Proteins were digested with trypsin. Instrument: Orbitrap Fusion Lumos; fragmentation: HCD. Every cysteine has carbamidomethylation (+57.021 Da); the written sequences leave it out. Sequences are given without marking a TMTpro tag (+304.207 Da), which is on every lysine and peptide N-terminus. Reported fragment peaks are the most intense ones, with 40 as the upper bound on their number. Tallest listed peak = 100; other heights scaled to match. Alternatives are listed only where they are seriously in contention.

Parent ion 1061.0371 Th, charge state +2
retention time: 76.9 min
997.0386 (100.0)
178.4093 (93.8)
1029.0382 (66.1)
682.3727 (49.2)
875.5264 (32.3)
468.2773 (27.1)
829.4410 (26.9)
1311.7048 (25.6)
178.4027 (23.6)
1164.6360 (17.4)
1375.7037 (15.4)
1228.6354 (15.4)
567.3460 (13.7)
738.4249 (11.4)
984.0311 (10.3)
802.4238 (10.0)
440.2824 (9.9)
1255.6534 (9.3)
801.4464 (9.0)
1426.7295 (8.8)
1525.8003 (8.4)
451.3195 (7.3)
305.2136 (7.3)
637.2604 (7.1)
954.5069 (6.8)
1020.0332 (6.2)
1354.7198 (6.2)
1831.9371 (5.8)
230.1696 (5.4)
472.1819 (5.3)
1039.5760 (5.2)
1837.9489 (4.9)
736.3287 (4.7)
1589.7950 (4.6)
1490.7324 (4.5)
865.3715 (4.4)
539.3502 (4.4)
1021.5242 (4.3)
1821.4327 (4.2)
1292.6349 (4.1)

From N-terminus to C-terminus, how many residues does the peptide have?
15 residues in total.

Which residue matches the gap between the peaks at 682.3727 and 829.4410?
Delta = 147.0683; match: phenylalanine (F) (residue mass 147.0684).

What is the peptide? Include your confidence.
* YVDFPITDVLQM[Oxidation]M[Oxidation]GR, probability 0.99

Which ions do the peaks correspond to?
305.2136 = whole tag, 440.2824 = a1, 468.2773 = b1, 539.3502 = a2, 567.3460 = b2, 682.3727 = b3, 801.4464 = a4, 802.4238 = y7-64, 829.4410 = b4, 1029.0382 = precursor-64^2+, 1039.5760 = b6, 1228.6354 = y11-64, 1255.6534 = b8, 1292.6349 = y11, 1354.7198 = b9, 1375.7037 = y12-64, 1490.7324 = y13-64, 1589.7950 = y14-64

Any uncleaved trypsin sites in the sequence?
Count: 0.